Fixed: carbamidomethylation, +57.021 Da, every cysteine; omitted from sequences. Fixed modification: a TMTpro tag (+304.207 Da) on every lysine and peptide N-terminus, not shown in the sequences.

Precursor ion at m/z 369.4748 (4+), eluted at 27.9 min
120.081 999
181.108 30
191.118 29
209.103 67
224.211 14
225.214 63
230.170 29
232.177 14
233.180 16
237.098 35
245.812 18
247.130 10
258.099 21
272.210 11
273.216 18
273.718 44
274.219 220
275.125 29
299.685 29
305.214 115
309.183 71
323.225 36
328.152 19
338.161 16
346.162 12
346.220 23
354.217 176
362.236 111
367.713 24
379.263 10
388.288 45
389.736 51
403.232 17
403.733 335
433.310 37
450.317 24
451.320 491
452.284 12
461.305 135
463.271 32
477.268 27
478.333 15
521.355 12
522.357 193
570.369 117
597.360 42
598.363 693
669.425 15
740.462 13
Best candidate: GVHHAFAK (99%)
Mods: only the fixed ones
Chemical formula: C56[13C]14H109N15[15N]4O15
Mass error: -0.0 ppm
Protein match: Mitochondrial uncoupling protein 4 (Slc25a27, Q9D6D0)
Location: 171-178
Fragment ions: 120.08 = immonium F; 598.36 = b3; 451.32 = y1; 403.73 = b5++; 522.36 = y2; 461.31 = b2; 570.37 = a3; 305.21 = tag ion; 362.24 = b1; 209.10 = int HA; 433.31 = a2; 181.11 = int HA-CO; 275.13 = int HH; 299.69 = b3++; 477.27 = b6++; 245.81 = b4+++; 669.43 = y3; 740.46 = y4; 346.16 = int HHA; 247.13 = int HH-CO

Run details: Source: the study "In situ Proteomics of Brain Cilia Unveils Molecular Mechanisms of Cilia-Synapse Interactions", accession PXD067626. Species sampled: Mus musculus. Experimental condition: extract: streptavidin-enriched biotinylated proteins; fraction: fraction 10. Protease used: trypsin. Fragmentation mode: HCD.